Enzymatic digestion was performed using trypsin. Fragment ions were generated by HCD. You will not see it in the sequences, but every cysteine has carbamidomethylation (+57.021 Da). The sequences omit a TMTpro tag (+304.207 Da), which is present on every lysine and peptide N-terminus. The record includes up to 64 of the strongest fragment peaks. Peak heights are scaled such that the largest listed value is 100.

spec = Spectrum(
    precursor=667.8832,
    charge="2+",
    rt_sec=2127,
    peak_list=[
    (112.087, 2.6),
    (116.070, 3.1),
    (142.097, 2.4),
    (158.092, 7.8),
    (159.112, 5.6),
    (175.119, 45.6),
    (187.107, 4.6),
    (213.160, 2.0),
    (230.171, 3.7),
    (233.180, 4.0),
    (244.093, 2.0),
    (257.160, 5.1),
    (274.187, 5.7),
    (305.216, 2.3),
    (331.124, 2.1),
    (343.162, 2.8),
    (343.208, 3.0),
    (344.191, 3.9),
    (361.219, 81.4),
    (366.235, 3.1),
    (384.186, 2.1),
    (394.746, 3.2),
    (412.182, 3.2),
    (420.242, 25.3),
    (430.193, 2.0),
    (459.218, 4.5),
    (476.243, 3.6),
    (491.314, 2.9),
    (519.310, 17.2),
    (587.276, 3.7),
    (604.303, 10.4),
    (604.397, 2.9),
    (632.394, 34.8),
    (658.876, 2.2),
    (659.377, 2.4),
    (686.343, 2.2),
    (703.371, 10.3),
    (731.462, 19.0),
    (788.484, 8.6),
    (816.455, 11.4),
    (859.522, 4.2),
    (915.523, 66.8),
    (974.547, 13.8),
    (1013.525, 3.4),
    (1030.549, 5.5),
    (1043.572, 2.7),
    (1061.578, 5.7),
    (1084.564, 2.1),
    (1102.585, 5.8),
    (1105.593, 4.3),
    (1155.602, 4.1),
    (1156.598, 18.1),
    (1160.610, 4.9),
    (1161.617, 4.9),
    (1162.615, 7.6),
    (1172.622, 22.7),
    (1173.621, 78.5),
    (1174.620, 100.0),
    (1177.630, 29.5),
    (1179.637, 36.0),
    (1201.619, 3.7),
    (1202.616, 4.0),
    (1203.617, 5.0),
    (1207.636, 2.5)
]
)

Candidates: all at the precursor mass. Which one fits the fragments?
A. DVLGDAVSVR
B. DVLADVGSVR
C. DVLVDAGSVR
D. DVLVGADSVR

Answer: D

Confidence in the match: near certain
Fragment ions:
112.087: immonium R-NH3
158.092: y1-NH3+
159.112: internal SV-CO
175.119: y1+
187.107: internal SV
213.160: internal VL
244.093: internal GAD
257.160: y2-NH3+
274.187: y2+
305.216: whole tag
331.124: internal GADS
343.162: internal VGAD
343.208: y3-H2O+
344.191: y3-NH3+
361.219: y3+
420.242: b1+
459.218: y4-NH3+
476.243: y4+
491.314: a2+
519.310: b2+
587.276: y6-NH3+
604.303: y6+
604.397: a3+
632.394: b3+
658.876: p-H2O++
659.377: p-NH3++
686.343: y7-NH3+
703.371: y7+
731.462: b4+
788.484: b5+
816.455: y8+
859.522: b6+
915.523: y9+
974.547: b7+
1043.572: b8-H2O+
1061.578: b8+